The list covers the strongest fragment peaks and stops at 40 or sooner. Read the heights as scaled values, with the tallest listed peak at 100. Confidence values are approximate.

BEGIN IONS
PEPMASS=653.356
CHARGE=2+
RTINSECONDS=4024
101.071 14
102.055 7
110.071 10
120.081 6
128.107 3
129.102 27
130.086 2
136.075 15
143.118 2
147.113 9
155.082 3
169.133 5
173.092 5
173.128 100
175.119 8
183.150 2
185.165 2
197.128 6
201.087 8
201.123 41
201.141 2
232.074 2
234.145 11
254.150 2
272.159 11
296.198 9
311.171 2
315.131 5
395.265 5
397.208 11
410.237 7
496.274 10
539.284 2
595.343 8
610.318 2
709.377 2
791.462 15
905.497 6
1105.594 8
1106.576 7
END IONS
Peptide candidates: {"TVAENPVVVYSK": 0.99}
Modifications: none | Chemical formula: C59H96N14O19 | Monoisotopic mass: 1304.6976 Da | Intensity explained: 83% | Bonds covered: 9 of 11 | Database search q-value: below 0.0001 | From protein: Glutaredoxin domain-containing protein (LOC100305906, C6SX42) | Position in protein: 68-79 | Species: Glycine max | Precursor neutral mass: 1304.697 Da | Order taken from the database: T1-V2, P6-V7
Identified fragments:
  173.128 a2
  201.123 b2
  129.102 y1-H2O
  791.462 y7
  136.075 Y immonium
  234.145 y2
  397.208 y3
  272.159 b3
  496.274 y4
  296.198 int(PVV)
  147.113 y1
  1105.594 y10
  595.343 y5
  201.087 int(AE)
  102.055 E immonium
  410.237 int(NPVV)
  905.497 y8
  197.128 int(PV)
  169.133 int(PV-CO)
  395.265 int(PVVV)
  173.092 int(AE-CO)
  315.131 int(AEN)
  130.086 y1-NH3
  254.150 b3-H2O
  311.171 int(NPV)

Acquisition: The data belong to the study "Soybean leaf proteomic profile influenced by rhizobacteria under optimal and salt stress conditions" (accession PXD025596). Derived from Glycine max. Recorded for this sample: material: leaf; setting: growth chamber, vermiculite; time: 28 days after planting. Proteins were digested with trypsin. Spectra were acquired on Q Exactive HF.